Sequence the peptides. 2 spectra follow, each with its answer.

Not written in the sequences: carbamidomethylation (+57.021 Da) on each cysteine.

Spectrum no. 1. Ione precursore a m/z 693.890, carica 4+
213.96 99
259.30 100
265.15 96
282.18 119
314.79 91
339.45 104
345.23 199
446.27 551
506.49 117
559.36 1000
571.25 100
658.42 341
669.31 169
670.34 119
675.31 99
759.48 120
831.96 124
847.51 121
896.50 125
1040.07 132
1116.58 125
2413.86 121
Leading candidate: VSILKPEEITPEKLDSFSTVITGIR
Estimated probability: 90%
Other possibilities: -
Annotation:
- 282.18: b(3)-H2O
- 345.23: y(3)
- 446.27: y(4)
- 559.36: y(5)
- 658.42: y(6)
- 670.34: int(PEKLDS)
- 759.48: y(7)
- 831.96: y(15) 2+
- 896.50: b(8)
- 1116.58: y(20) 2+

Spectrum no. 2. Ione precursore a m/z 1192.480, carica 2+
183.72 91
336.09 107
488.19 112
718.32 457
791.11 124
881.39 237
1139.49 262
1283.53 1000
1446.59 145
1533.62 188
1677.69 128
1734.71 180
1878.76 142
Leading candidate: GGGGGGYGSGGSSYGSGGGSYGSGGGGGGGR
Estimated probability: 90%
Other possibilities: -
Annotation:
- 488.19: b(7)-H2O
- 718.32: y(10)
- 881.39: y(11)
- 1139.49: y(15)
- 1283.53: y(17)
- 1446.59: y(18)
- 1533.62: y(19)
- 1677.69: y(21)
- 1734.71: y(22)
- 1878.76: y(24)

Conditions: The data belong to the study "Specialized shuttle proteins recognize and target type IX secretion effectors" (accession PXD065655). The sample is from Flavobacterium johnsoniae. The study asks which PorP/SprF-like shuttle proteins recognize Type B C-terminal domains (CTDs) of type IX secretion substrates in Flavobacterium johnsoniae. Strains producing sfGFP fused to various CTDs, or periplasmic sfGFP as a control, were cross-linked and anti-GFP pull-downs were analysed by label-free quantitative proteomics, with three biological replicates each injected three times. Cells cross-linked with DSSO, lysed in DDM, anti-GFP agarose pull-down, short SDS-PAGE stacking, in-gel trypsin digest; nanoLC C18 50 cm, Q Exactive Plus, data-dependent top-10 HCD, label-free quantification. The digesting enzyme was trypsin. What were the spectra measured on? Q Exactive Plus. The software merged each recognised isotope cluster into one peak at charge 1.